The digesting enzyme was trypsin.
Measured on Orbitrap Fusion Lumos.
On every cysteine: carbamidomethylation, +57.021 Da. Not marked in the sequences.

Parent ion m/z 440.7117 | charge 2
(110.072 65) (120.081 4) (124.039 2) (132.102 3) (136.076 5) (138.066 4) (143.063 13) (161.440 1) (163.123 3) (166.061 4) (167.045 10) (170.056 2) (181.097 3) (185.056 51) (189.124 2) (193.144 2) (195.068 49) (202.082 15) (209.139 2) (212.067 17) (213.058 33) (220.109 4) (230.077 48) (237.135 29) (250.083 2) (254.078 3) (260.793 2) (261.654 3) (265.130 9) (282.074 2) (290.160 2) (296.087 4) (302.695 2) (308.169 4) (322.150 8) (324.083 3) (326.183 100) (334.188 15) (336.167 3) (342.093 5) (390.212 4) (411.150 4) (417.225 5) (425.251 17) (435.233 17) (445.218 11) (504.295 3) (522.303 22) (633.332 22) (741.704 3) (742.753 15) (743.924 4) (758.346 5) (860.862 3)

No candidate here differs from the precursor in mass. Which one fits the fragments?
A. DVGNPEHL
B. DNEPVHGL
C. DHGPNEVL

B. Series b and y, matched ions: 1 for A, 7 for B and 1 for C.

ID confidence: 99%
What each peak is: H immonium (110.072), y1 (132.102), y2 (189.124), a2 (202.082), internal VH-CO (209.139), b2-H2O (212.067), b2 (230.077), internal VH (237.135), y5++ (261.654), y3-H2O (308.169), y3 (326.183), internal PVH (334.188), b3-NH3 (342.093), y4 (425.251), y5 (522.303), y6-H2O (633.332)